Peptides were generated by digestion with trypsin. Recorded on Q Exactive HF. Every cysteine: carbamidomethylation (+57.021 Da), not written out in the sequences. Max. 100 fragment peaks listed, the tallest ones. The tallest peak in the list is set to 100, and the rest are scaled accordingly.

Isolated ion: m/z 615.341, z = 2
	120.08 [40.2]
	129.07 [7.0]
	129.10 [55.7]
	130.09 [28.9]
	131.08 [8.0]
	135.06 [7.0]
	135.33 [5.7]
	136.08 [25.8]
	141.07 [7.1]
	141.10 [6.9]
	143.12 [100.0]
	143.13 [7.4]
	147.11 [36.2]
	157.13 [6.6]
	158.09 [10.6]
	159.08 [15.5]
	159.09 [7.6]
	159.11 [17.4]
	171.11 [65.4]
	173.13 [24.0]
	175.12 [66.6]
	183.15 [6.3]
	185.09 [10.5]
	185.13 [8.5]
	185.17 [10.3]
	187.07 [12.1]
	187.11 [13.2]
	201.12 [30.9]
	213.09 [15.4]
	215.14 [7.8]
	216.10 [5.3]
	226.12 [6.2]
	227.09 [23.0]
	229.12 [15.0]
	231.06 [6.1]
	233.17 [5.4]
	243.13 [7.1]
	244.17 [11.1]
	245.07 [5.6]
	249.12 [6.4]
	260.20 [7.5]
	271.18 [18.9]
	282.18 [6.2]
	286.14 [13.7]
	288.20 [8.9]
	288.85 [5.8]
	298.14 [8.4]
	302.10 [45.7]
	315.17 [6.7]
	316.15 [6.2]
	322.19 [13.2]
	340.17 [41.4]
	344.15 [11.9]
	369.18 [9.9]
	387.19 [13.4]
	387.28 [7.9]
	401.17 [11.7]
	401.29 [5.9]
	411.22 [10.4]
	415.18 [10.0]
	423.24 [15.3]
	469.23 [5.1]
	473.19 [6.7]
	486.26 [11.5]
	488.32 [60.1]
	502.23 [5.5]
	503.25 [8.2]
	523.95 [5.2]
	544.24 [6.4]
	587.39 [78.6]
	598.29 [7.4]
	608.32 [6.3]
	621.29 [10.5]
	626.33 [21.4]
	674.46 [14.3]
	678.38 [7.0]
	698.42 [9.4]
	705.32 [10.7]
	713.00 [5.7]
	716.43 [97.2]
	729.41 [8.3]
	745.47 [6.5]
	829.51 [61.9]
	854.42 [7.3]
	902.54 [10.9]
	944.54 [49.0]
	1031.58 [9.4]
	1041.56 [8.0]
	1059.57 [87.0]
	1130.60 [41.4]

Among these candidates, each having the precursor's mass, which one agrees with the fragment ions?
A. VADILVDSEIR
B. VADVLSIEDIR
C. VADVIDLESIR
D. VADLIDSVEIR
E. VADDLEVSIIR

Chosen: E (VADDLEVSIIR). b and y ions with a match: 7 for A, 9 for B, 8 for C, 7 for D and 13 for E.

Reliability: confident
Interpreted peaks: {"a(2)": 143.12, "y(6)": 716.43, "y(9)": 1059.57, "y(5)": 587.39, "y(1)": 175.12, "b(2)": 171.11, "y(7)": 829.51, "y(4)": 488.32, "y(8)": 944.54, "ADD internal": 302.10, "y(10)": 1130.60, "SI internal": 201.12, "SI-CO internal": 173.13, "y(2)-NH3": 271.18, "VS-CO internal": 159.11, "AD-CO internal": 159.08, "DL internal": 229.12, "b(3)": 286.14, "VS internal": 187.11, "AD internal": 187.07, "DDL internal": 344.15, "b(4)": 401.17, "y(1)-NH3": 158.09, "ADDL internal": 415.18, "y(6)-H2O": 698.42, "y(2)": 288.20, "EVS-H2O internal": 298.14, "y(9)-H2O": 1041.56, "LE-CO internal": 215.14, "LE internal": 243.13, "DDLE internal": 473.19, "EVS internal": 316.15, "DD internal": 231.06, "y(3)": 401.29}